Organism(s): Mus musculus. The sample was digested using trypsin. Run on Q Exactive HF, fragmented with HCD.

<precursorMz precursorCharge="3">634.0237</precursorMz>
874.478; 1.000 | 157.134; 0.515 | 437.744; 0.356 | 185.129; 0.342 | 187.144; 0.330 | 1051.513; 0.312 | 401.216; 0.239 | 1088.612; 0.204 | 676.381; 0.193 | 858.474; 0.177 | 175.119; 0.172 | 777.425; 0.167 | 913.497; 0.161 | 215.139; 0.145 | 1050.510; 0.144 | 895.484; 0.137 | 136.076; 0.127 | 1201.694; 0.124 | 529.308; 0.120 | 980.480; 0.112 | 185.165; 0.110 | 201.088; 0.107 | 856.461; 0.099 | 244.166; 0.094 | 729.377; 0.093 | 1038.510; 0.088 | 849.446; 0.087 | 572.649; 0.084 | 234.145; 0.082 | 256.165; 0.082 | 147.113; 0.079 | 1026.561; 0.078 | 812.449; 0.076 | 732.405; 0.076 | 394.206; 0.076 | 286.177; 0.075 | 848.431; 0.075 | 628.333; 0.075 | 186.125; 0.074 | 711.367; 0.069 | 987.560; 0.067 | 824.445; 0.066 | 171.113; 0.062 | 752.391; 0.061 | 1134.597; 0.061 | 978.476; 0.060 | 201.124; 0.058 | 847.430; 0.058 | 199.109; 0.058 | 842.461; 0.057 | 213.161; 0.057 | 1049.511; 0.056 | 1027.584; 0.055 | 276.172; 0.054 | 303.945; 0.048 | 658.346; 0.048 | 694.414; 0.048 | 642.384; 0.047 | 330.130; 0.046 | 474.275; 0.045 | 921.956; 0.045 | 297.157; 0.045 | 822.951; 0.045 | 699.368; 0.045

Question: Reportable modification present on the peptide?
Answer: None to report.

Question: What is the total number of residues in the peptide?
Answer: Peptide length = 17 residues.

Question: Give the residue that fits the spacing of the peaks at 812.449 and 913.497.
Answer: The separation is 101.048, consistent with threonine (T) at residue mass 101.048.

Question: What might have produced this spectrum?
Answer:
1) ALAEEGKITIPTFKPER, 99%

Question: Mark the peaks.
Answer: 157.134 a2+ | 171.113 int. PT-CO | 175.119 y1+ | 185.129 b2+ | 186.125 int. GK | 187.144 int. IT-CO | 199.109 int. PT | 201.088 int. AE | 215.139 int. IT | 256.165 b3+ | 276.172 int. FK | 330.130 int. AEE | 401.216 y3+ | 437.744 y7++ | 529.308 y4+ | 572.649 y15+++ | 676.381 y5+ | 699.368 b7+ | 777.425 y6+ | 812.449 b8+ | 822.951 y14++ | 856.461 y7-H2O+ | 858.474 y15++ | 874.478 y7+ | 895.484 b9-H2O+ | 913.497 b9+ | 987.560 y8+ | 1088.612 y9+ | 1201.694 y10+